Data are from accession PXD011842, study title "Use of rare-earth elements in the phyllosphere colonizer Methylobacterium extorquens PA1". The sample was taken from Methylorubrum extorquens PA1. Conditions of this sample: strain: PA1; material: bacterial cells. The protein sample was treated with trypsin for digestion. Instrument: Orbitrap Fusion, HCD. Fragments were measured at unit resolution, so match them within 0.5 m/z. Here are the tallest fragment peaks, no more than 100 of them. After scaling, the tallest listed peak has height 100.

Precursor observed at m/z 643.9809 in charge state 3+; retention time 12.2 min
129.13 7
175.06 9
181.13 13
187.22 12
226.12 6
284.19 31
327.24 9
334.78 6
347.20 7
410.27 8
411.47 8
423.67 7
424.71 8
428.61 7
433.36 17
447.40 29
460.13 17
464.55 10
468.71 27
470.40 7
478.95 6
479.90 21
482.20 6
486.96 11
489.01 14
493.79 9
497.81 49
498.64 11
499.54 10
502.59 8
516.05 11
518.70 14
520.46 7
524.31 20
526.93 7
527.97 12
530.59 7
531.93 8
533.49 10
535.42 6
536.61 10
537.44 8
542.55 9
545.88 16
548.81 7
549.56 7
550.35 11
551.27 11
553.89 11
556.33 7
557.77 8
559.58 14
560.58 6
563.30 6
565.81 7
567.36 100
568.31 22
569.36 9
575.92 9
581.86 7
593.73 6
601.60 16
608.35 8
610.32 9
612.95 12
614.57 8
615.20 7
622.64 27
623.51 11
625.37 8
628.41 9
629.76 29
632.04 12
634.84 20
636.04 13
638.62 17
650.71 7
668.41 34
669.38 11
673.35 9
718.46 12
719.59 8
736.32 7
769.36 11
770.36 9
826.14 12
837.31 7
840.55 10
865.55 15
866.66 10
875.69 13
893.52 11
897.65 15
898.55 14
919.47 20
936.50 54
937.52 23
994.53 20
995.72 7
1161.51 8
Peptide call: [Carbamyl]-HVQRGDEAPGATTPASHR [very likely, 90%]
Modified residues: carbamylation on the N-terminus; Elemental formula: C78H124N30O28; Calculated monoisotopic mass: 1928.9201 Da; Explained intensity: 44%; Bond coverage: 12 of 17; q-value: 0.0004; Residues whose order the peaks leave open: Q3-D6, A15-H17
Interpreted peaks: [(175.06, "y1"), (181.13, "b1"), (284.19, "y5++"), (334.78, "y6++"), (433.36, "b7++"), (470.40, "y4"), (497.81, "y10++"), (533.49, "y11++"), (545.88, "b10++"), (550.35, "y5-NH3"), (567.36, "y5"), (568.31, "y5 13C"), (632.04, "b12++"), (668.41, "y6"), (669.38, "y6 13C"), (673.35, "b13-H2O++"), (736.32, "b6"), (769.36, "y7"), (826.14, "y16++"), (840.55, "y8"), (865.55, "b7"), (866.66, "b7 13C"), (875.69, "y17++"), (897.65, "y9"), (919.47, "b8-NH3"), (936.50, "b8"), (937.52, "b8 13C"), (994.53, "y10"), (995.72, "y10 13C"), (1161.51, "b11")]